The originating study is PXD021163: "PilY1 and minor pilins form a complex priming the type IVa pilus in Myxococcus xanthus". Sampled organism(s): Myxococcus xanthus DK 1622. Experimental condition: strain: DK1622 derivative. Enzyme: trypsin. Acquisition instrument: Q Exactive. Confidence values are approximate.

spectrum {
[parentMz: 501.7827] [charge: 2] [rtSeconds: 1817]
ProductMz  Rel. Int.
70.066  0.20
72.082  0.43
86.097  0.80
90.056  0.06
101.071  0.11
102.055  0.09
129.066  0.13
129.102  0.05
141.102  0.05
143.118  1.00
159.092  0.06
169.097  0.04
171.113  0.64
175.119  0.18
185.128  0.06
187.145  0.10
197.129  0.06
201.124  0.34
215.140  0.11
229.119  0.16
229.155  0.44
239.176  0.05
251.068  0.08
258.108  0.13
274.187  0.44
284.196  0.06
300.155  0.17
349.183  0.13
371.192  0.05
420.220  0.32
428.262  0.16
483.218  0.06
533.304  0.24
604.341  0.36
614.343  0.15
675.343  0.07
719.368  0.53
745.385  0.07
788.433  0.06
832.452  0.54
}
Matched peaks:
mz,ion
72.08,imm(V)
86.10,imm(L/I)
143.12,a2
171.11,b2
175.12,y1
185.13,AL internal
201.12,LD-CO internal
229.12,LD internal
284.20,b3
300.16,LDA internal
349.18,y3
371.19,DALA internal
420.22,y4
533.30,y5
604.34,y6
719.37,y7
832.45,y8
Potential peptides:
* AVLDALASSR (high)
Modified residues: none
Chemical formula: C42H75N13O15
Calculated monoisotopic mass: 1001.5506 Da
Error: +0.3 ppm
Cleavages seen: 7 of 9
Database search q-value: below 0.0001
From protein: TonB protein (MXAN_1449, Q1DCB7)
Species: Myxococcus xanthus
Neutral mass: 1001.551 Da
Residues whose order the peaks leave open: A1-V2